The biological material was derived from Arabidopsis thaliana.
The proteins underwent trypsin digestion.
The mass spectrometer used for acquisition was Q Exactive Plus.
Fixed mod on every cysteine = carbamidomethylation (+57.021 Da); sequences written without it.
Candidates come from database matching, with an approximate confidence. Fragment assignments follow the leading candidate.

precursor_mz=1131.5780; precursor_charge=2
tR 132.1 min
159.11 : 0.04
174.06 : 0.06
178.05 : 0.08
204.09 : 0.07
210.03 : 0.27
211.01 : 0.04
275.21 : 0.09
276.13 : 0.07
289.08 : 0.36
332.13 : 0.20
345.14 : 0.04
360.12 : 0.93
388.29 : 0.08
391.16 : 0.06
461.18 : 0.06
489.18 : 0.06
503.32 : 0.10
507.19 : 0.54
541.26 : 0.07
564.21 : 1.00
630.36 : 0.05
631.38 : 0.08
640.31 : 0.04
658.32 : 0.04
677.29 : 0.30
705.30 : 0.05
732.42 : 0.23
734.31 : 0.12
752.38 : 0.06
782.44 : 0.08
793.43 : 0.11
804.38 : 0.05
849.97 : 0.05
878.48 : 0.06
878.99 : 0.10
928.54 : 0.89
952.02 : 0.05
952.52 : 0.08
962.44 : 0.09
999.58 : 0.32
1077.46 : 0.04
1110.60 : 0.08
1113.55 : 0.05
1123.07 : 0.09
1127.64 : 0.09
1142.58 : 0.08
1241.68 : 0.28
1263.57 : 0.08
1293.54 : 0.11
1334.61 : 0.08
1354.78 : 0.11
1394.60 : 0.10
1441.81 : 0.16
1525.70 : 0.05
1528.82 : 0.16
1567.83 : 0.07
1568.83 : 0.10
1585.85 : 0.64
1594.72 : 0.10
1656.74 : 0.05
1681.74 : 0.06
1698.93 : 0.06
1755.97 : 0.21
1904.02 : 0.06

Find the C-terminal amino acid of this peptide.
Lysine, i.e. K.

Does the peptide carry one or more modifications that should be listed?
Yes, acetylation on the N-terminus.

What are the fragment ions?
* 275.21 = y2 +KK
* 388.29 = y3 +L
* 503.32 = y4 +D
* 631.38 = y5 +Q
* 732.42 = y6 +T
* 928.54 = y8 +PV
* 999.58 = y9 +A
* 1127.64 = y10 +Q
* 1241.68 = y11 +N
* 1354.78 = y12 +L
* 1441.81 = y13 +S
* 1528.82 = y14 +S
* 1585.85 = y15 +G
* 793.43 = y15++
* 1698.93 = y16 +I
* 849.97 = y16++
* 1755.97 = y17 +G
* 878.48 = y17++
* 952.02 = y18++ +F
* 174.06 = b1 +[Acetyl]-M
* 289.08 = b2 +D
* 360.12 = b3 +A
* 507.19 = b4 +F
* 564.21 = b5 +G
* 677.29 = b6 +I
* 734.31 = b7 +G
* 1263.57 = b12
* 1334.61 = b13 +A
* 1567.83 = y15-H2O
* 1568.83 = y15-NH3
* 489.18 = b4-H2O
* 332.13 = a3
* 1123.07 = prec-NH3++
* 276.13 = internal-AFG
* 345.14 = internal-TQD
* 391.16 = internal-DAFG
* 541.26 = internal-PVTQD
* 878.99 = y17++ isotope
* 952.52 = y18++ isotope

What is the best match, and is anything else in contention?
[Acetyl]-MDAFGIGSSLNQAPVTQDLKK, 0.99

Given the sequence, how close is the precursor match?
Calculated m/z 1131.5754 implies an error of +2.3 ppm.

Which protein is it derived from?
Protein PAT1 homolog (PAT1, Q0WPK4), residues 1 to 21.